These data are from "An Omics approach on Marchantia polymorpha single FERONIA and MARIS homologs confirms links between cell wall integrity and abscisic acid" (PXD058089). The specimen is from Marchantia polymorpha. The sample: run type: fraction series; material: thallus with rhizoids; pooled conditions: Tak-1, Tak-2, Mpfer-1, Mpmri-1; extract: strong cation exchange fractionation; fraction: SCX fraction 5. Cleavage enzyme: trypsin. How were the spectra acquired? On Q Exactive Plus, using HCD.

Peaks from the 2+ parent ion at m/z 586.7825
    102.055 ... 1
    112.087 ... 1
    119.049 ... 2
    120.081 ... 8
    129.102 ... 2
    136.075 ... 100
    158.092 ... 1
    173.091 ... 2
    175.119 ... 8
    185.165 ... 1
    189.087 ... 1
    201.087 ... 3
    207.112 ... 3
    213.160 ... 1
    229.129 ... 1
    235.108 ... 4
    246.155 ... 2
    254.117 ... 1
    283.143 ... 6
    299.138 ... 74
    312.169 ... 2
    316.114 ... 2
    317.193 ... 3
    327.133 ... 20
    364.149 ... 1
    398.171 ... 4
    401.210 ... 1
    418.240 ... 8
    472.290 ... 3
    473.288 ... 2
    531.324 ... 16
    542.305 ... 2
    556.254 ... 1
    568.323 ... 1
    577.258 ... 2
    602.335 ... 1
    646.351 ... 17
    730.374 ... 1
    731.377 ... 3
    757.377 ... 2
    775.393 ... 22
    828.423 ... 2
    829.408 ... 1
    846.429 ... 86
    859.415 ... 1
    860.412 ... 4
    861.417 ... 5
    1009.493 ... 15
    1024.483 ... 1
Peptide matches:
1. YYAEDLTAAR, probability 0.99
Modifications: none
Molecular formula: C52H77N13O18
Mass error: -0.4 ppm
Intensity explained: 88%
Bonds covered: 9 of 9
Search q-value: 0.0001
From protein: MalT-like TPR region domain-containing protein (AXG93_3102s1360, A0A176W8H1)
Species: Marchantia polymorpha
Measured neutral mass: 1171.550 Da
Order taken from the database: none
Fragment ions: Imm-E (102.055), Imm-R-NH3 (112.087), Imm-Y (136.075), y1-NH3+ (158.092), internal TA (173.091), y1+ (175.119), internal AE (201.087), internal YA-CO (207.112), y2-NH3+ (229.129), internal YA (235.108), y2+ (246.155), a2+ (299.138), internal AED (316.114), y3+ (317.193), b2+ (327.133), internal YAE (364.149), b3+ (398.171), y4-NH3+ (401.210), y4+ (418.240), y5+ (531.324), y6+ (646.351), y7-H2O+ (757.377), y7+ (775.393), y8-H2O+ (828.423), y8-NH3+ (829.408), y8+ (846.429), y9+ (1009.493)